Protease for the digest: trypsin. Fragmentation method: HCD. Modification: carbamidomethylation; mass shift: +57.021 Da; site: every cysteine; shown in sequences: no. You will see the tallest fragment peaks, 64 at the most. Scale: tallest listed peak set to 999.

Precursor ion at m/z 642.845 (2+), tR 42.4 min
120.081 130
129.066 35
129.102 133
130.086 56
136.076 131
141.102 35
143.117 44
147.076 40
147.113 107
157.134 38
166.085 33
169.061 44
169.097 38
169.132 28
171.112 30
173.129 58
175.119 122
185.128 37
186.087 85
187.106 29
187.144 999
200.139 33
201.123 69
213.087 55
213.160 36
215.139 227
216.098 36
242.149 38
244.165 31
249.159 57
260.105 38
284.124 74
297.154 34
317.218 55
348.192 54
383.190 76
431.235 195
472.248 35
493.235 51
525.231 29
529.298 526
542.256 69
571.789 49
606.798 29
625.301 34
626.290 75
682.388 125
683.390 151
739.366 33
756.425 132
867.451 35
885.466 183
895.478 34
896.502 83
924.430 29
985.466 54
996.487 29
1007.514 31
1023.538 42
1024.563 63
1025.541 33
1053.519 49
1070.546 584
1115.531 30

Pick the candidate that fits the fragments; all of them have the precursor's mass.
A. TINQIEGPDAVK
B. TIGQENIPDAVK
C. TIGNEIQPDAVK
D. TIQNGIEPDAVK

B. Ion matches (b and y): 5 for A, 7 for B, 5 for C and 5 for D.

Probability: 0.99
Peak identities: 129.102 = y1-H2O+, 130.086 = y1-NH3+, 143.117 = int. IG-CO, 147.113 = y1+, 171.112 = int. IG, 186.087 = int. GQ, 187.144 = a2+, 213.087 = int. PD, 215.139 = b2+, 244.165 = a3+, 284.124 = int. PDA, 317.218 = y3+, 383.190 = b4-NH3+, 529.298 = y5+, 739.366 = b7-NH3+, 756.425 = y7+, 867.451 = y8-H2O+, 885.466 = y8+, 1053.519 = y10-NH3+, 1070.546 = y10+